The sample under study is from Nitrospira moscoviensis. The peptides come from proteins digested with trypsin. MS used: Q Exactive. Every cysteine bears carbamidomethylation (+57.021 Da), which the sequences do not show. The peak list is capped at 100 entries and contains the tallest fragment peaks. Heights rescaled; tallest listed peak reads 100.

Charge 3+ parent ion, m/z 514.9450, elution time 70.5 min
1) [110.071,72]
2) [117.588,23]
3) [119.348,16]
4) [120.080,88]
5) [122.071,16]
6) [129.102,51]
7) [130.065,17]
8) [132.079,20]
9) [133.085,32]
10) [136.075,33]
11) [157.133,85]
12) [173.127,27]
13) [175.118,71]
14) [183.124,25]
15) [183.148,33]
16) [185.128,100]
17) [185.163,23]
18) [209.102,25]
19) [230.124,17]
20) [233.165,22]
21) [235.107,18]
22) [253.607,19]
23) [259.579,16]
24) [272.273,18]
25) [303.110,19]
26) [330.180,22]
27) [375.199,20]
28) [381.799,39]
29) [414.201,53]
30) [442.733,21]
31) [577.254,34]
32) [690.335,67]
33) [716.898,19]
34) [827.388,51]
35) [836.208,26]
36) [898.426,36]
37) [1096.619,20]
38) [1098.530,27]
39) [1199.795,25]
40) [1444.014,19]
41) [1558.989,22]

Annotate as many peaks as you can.
y1 +R at 175.118 | y3 +AE at 375.199 | y5 +SD at 577.254 | y6 +L at 690.335 | y7 +H at 827.388 | y7^2 at 414.201 | y8 +A at 898.426 | y10 +SI at 1098.530 | b2 +LA at 185.128 | a2 at 157.133 | int. AH at 209.102 | int. FS at 235.107 | imm(H) at 110.071 | imm(F) at 120.080

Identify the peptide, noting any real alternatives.
LAIFSIAHLSDAER - almost certain

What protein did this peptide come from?
ATP-binding protein (NITMOv2_0506, A0A0K2G8N2), residues 305 to 318.

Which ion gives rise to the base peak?
The m/z 185.128 peak is b2, meaning the first 2 residues (LA), charge 1+.

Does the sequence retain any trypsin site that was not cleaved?
Missed cleavages: none.

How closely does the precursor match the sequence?
The error is -4.5 ppm relative to the theoretical m/z of 514.9473.